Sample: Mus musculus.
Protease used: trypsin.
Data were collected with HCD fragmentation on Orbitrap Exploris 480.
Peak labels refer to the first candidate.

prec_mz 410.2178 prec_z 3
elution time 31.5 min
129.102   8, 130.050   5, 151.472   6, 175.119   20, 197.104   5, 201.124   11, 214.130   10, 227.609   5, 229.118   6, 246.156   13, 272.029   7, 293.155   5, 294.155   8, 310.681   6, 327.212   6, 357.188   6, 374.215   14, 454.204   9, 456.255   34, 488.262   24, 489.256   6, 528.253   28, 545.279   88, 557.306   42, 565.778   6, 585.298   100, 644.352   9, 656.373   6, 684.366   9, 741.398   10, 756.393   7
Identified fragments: y1 175.12; b2-NH3 197.10; internal EV-CO 201.12; b2 214.13; internal EV 229.12; y2 246.16; b5 2+ 293.16; b3 327.21; y3-NH3 357.19; y3 374.22; b4 456.26; y4 488.26; y5-NH3 528.25; y5 545.28; a5 557.31; b5 585.30; y6 644.35; a6 656.37; b6 684.37; b7 741.40
ID: GRLEEVGNQAR
How sure: secure
Mods: none; Mass error: -0.3 ppm; Backbone bonds with an ion: 9 of 10; Protein: Apolipoprotein E (Apoe, P08226); Position in protein: 226-236